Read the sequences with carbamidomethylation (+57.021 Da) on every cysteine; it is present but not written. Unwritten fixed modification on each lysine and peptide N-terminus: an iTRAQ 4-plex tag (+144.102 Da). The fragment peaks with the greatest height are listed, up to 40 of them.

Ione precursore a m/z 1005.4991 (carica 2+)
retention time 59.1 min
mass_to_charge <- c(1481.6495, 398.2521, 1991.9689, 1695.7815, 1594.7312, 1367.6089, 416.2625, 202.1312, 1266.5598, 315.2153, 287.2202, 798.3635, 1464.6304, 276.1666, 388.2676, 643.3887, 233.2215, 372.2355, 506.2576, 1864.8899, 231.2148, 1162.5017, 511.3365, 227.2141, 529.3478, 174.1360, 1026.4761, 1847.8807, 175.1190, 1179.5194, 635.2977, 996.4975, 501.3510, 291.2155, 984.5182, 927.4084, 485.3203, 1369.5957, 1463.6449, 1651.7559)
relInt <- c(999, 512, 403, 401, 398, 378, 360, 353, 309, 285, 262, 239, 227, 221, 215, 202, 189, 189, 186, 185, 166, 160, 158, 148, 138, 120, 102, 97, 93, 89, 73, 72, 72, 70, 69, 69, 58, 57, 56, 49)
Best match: GITINTSH[Oxidation]VEYETETR (fairly high)
Modifications: oxidation on H8; Molecular formula: C82[13C]3H136N23[15N]O32; Theoretical neutral mass: 2008.9823 Da; Error: +0.6 ppm; Intensity explained: 81%; Cleavages seen: 14 of 15; Neutral mass: 2008.984 Da; Stretches of unproven order: T13-E14
Fragment assignments:
y1+ +R 175.1190
y2+ +T 276.1666
y4+ +TE 506.2576
y5+ +E 635.2977
y6+ +Y 798.3635
y7+ +E 927.4084
y8+ +V 1026.4761
y9+ +H[Oxidation] 1179.5194
y10+ +S 1266.5598
y11+ +T 1367.6089
y12+ +N 1481.6495
y13+ +I 1594.7312
y14+ +T 1695.7815
b1+ +G 202.1312
b2+ +I 315.2153
b3+ +T 416.2625
b4+ +I 529.3478
b5+ +N 643.3887
b8+ +TSH[Oxidation] 984.5182
y9-NH3+ 1162.5017
y12-H2O+ 1463.6449
y12-NH3+ 1464.6304
b3-H2O+ 398.2521
b4-H2O+ 511.3365
a1+ 174.1360
a2+ 287.2202
a3+ 388.2676
a4+ 501.3510
parent-H2O++ 996.4975

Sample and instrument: The sample was obtained from Neisseria gonorrhoeae. Experimental condition: material: cells; medium: GC agar; time: 20 h growth; extract: whole-cell lysate, tryptic peptides; itraq channels: reference strain ATCC 49226 (114) and three cephalosporin-resistant clinical isolates (115, 116, 117). The sample was digested using trypsin. Source instrument: Q Exactive.